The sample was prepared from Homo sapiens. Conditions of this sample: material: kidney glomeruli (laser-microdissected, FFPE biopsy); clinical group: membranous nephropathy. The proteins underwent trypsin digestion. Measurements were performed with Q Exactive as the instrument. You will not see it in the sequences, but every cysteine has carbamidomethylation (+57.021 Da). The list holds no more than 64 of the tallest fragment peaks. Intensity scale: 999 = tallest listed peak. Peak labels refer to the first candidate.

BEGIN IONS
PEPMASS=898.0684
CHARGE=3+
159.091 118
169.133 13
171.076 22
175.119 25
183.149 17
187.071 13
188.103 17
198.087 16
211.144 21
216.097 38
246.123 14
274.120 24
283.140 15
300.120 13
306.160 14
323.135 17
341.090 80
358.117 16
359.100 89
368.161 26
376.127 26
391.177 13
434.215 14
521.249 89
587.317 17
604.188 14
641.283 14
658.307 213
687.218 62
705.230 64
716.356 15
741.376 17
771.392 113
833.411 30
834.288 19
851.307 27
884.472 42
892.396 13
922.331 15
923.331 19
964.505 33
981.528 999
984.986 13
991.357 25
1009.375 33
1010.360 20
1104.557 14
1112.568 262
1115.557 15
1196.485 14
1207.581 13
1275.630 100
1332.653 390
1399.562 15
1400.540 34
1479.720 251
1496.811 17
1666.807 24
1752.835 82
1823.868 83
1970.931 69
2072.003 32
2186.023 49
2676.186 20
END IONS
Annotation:
175.119 → y1
306.160 → y2
434.215 → y3
521.249 → y4
658.307 → y5
771.392 → y6
884.472 → y7
981.528 → y8
1112.568 → y9
1275.630 → y10
1332.653 → y11
1479.720 → y12
833.411 → y13(2+)
1752.835 → y14
1823.868 → y15
1970.931 → y16
2186.023 → y18
216.097 → b2
376.127 → b3
641.283 → y5-NH3
964.505 → y8-NH3
198.087 → b2-H2O
358.117 → b3-H2O
359.100 → b3-NH3
604.188 → b5-NH3
705.230 → b6-NH3
923.331 → b8-NH3
1009.375 → b9-H2O
1010.360 → b9-NH3
1399.562 → b12-H2O
1400.540 → b12-NH3
188.103 → a2
892.396 → parent-NH3(3+)
183.149 → int PL-CO
211.144 → int PL
246.123 → int SW-CO
274.120 → int SW
368.161 → int FGY
391.177 → int WFG
159.091 → Imm-W
Putative IDs:
1. QSCMNTFASWFGYMPLIHSQMR [high, 99%]
Molecular formula: C119H174N32O32S4
Monoisotopic mass: 2691.1855 Da
Matched intensity: 87%
Cleavages seen: 19 of 21
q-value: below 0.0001
Protein: Exostosin-1 (EXT1, Q16394)
Observed mass: 2691.183 Da
Residues whose order the peaks leave open: Q1-S2, N5-T6